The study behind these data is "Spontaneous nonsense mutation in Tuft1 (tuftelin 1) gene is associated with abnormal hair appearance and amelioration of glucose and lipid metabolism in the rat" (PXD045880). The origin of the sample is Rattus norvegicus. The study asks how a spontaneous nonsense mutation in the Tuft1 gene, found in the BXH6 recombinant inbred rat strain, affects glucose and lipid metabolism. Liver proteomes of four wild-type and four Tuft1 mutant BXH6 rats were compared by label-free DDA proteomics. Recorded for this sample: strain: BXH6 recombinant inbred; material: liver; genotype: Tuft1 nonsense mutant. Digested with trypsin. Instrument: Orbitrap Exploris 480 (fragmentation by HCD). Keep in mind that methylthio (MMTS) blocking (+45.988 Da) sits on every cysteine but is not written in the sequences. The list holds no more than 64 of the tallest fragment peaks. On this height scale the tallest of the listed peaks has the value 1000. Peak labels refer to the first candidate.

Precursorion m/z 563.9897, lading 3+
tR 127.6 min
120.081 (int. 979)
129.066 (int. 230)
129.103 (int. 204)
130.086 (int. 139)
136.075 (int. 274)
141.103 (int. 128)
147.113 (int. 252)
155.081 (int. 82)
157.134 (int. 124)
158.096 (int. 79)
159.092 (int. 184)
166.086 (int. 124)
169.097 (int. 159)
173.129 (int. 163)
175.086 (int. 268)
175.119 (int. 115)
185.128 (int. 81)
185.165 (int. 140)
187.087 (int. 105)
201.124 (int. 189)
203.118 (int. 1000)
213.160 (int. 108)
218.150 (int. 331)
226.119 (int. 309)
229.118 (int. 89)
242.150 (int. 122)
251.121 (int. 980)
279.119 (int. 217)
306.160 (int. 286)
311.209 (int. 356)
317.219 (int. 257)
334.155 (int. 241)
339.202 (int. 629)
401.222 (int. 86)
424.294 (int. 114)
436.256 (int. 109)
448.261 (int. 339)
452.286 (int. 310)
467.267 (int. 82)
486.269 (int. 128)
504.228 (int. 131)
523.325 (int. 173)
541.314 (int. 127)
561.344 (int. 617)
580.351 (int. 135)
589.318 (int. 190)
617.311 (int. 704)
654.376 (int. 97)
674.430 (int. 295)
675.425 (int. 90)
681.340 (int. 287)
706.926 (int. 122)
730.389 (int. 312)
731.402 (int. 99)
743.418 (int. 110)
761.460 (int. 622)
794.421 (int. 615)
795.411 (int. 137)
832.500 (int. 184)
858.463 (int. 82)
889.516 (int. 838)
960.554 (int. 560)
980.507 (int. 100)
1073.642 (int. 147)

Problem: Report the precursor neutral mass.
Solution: That works out to 1688.947 Da: (m/z − 1.00728) × 3.

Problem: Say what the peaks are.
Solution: y1 +K at 147.113, y2 +A at 218.150, y3 +V at 317.219, y4 +M at 448.261, y5 +L at 561.344, y6 +L at 674.430, y7 +S at 761.460, y8 +A at 832.500, y9 +G at 889.516, y10 +A at 960.554, y11 +I at 1073.642, b2 +FM at 279.119, b5 +PAG at 504.228, b6 +L at 617.311, b7 +I at 730.389, b9 +AG at 858.463, y1-H2O at 129.103, y1-NH3 at 130.086, y2-NH3 at 201.124, y9-H2O^2 at 436.256, a2 at 251.121, a6 at 589.318, int(AG) at 129.066, int(PA-CO) at 141.103, int(IA-CO) at 157.134, int(PA) at 169.097, int(IA) at 185.128, int(PAG) at 226.119, int(AGL) at 242.150, int(PAGL) at 339.202, int(PAGLI) at 452.286, int(PAGLIA) at 523.325, imm F at 120.081

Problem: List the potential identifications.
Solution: FMPAGLIAGASLLMVAK (99%)